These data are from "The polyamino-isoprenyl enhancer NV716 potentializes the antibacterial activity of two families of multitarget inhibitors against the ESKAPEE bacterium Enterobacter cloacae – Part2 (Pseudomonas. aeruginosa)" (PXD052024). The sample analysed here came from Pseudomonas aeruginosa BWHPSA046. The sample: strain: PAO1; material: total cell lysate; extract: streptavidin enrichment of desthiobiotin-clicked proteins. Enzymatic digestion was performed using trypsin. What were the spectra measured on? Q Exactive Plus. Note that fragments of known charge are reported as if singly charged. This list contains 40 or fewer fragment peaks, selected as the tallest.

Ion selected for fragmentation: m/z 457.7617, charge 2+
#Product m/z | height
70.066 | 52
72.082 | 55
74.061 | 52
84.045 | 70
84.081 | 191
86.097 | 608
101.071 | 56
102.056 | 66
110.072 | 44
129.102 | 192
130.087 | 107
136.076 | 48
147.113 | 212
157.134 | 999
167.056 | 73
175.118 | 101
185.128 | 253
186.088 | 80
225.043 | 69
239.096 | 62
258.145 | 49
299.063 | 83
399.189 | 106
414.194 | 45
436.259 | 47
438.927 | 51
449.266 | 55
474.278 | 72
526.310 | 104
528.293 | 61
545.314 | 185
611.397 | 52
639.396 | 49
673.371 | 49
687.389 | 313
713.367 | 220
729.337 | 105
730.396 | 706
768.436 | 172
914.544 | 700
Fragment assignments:
175.118,y_1
474.278,y_3
545.314,y_4
673.371,y_5
730.396,y_6
185.128,b_2
528.293,y_4-NH3
713.367,y_6-NH3
157.134,a_2
186.088,GQ internal
84.045,immonium Q-NH3
86.097,immonium L/I
101.071,immonium Q
Sequence: AIGQAK[Carbamyl]QR
Reliability: 90%
Modifications: carbamylation on K6
Molecular formula: C37H67N15O12
Calculated mass: 913.5094 Da
Backbone bonds with an ion: 5 of 7
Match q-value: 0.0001
Protein: Serine--tRNA ligase (serS, Q9I0M6)
Observed mass: 913.509 Da
Order not fixed by the main ion series: A1-I2, K6-Q7